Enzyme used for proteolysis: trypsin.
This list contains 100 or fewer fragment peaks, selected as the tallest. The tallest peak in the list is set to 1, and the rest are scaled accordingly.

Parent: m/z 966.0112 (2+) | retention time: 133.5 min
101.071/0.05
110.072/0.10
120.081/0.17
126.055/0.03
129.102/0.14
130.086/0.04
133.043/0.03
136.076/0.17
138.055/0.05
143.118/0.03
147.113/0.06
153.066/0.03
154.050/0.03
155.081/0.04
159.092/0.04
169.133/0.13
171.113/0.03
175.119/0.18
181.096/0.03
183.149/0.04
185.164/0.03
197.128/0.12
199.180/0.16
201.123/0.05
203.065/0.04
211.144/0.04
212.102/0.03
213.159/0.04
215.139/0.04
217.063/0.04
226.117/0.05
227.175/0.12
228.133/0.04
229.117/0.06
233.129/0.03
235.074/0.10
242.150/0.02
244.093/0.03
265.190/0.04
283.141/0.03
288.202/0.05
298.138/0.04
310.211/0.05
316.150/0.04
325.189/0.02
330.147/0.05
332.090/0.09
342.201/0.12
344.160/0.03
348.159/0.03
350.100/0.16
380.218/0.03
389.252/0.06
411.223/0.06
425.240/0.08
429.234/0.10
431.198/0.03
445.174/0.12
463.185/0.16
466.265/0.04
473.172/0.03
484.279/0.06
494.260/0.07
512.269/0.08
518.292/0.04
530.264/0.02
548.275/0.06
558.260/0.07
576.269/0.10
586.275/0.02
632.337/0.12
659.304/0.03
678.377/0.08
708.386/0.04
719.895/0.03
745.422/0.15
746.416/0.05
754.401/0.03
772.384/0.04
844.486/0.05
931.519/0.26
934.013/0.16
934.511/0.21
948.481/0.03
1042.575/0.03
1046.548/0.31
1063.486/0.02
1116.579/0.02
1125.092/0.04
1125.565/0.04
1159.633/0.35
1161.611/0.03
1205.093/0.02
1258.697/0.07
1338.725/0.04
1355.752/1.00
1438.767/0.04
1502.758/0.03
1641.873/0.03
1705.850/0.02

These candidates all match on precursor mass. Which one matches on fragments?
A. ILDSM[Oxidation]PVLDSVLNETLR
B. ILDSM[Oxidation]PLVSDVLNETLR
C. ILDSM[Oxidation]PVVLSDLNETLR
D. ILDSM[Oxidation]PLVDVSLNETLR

The answer is A.

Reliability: 0.99
Assignments: PV-CO internal 169.133; y1 175.119; VL-CO internal 185.164; PV internal 197.128; a2 199.180; LD-CO internal 201.123; DS internal 203.065; VL internal 213.159; TL internal 215.139; SM[Oxidation]-H2O internal 217.063; b2 227.175; LN internal 228.133; LD internal 229.117; SM[Oxidation] internal 235.074; NE internal 244.093; y2 288.202; LDS-H2O internal 298.138; PVL internal 310.211; LDS internal 316.150; DSM[Oxidation]-H2O internal 332.090; b3 342.201; DSM[Oxidation] internal 350.100; y3 389.252; b4-H2O 411.223; PVLD internal 425.240; b4 429.234; SM[Oxidation]PV internal 431.198; LDSM[Oxidation] internal 463.185; y8(2+) 466.265; b5-CH4SO 512.269; y4 518.292; a5 548.275; b5-H2O 558.260; b5 576.269; y5 632.337; y12(2+) 678.377; y6 745.422; b7 772.384; y7 844.486; y8 931.519; precursor-CH4SO(2+) 934.013; precursor-CH4SO(2+) 13C 934.511; y9 1046.548; y10 1159.633; y11 1258.697; y12-NH3 1338.725; y12 1355.752